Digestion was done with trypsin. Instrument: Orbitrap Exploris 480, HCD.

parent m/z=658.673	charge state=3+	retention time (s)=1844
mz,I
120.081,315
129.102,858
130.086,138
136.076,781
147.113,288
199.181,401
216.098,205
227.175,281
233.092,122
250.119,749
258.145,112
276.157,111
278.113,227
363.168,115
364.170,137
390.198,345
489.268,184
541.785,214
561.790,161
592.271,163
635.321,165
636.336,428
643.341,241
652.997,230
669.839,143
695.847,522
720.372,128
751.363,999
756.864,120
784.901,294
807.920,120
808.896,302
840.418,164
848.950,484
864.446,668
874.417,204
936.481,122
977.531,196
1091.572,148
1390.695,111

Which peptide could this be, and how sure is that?
NYKGEKYNLLDFVNEK
Est. probability: 0.99

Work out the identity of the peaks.
imm. F	120.08
y1-18	129.10
y1-17	130.09
imm. Y	136.08
y1	147.11
int(LL-28)	199.18
int(LL)	227.18
a2	250.12
y2-18	258.15
y2	276.16
b2	278.11
y3	390.20
y4	489.27
b5	592.27
y5	636.34
prec-17^3	653.00
b11^2	669.84
b6	720.37
y6	751.36
y13^2	784.90
y14^2	848.95
y7	864.45
y8	977.53
y9	1091.57

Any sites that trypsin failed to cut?
2, after K3 and K6.

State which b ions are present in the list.
b2, b5, b6 and b11.

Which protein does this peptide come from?
DUF4301 domain-containing protein (Celly_1009, F0RE76, Cellulophaga lytica), residues 438 to 453.

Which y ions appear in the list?
y1, y2, y3, y4, y5, y6, y7, y8, y9, y13 and y14.